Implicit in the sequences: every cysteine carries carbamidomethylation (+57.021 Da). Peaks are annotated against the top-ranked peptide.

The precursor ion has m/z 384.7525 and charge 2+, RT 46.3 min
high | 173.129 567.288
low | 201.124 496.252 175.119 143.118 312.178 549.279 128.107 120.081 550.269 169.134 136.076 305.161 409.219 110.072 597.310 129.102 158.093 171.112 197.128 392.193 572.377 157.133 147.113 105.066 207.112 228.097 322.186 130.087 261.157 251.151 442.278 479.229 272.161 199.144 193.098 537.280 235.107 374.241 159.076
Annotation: y1 +K 147.113, y2 +N 261.157, y3 +I 374.241, y5 +VV 572.377, b2 +PV 197.128, y1-H2O 129.102, y1-NH3 130.087, a2 169.134
Match: PVVVINK [very low]

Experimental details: Proteins were proteolysed with trypsin. Fragmented by HCD.